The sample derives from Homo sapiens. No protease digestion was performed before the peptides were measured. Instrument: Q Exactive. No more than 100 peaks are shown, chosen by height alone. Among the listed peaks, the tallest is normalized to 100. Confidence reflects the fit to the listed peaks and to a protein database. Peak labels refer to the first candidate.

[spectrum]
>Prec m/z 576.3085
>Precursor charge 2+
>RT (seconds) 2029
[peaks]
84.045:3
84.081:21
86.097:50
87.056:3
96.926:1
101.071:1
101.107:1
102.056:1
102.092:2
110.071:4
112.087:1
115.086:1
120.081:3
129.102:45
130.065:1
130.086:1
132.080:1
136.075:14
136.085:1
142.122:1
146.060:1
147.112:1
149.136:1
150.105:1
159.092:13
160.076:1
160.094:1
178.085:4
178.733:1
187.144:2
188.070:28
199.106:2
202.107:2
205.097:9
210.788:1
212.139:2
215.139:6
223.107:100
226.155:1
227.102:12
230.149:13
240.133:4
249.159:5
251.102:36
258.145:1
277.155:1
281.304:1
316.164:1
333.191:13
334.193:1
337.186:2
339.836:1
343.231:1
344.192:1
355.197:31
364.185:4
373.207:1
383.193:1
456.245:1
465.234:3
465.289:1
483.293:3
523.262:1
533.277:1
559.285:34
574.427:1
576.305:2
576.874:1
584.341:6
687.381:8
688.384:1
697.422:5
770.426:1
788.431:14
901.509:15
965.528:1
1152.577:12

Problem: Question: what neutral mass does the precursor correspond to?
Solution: From (m/z − 1.00728) × 2 we get 1150.602 Da.

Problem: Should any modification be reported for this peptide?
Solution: Nope.

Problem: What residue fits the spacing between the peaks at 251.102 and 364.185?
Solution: Observed 113.083, residue mass 113.084, matched to leucine or isoleucine (L/I).

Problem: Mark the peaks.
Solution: y1 205.097, y2 333.191, y4 559.285, y5 687.381, y5^2 344.192, y6 788.431, y7 901.509, b2 251.102, b3 364.185, b4 465.234, y2-17 316.164, a2 223.107, parent^2 576.305, internal IT-28 187.144, internal PE-28 199.106, internal TK-18 212.139, internal IT 215.139, internal KP 226.155, internal PE 227.102, internal TK 230.149, internal EK-18 240.133, internal YI-28 249.159, internal EK 258.145, internal YI 277.155, internal KPE-18 337.186, internal ITK 343.231, internal KPE 355.197, internal TKPE 456.245, internal KPEK 483.293, immonium E-18 84.045, immonium K-17 84.081, immonium L/I 86.097, immonium K 101.107, immonium E 102.056, immonium Y 136.075, immonium W 159.092, immonium W iso1 160.094, y2 iso1 334.193, y5 iso1 688.384

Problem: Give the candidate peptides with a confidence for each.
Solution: SYITKPEKW [0.99]

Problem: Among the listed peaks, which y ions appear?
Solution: y1, y2, y4, y5, y6 and y7.

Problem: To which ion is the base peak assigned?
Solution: The signal at m/z 223.107 corresponds to a2, namely the first 2 residues (SY), charge 1+, minus CO.

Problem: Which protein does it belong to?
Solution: Glycoprotein endo-alpha-1,2-mannosidase (MANEA, Q5SRI9), residues 270 to 278.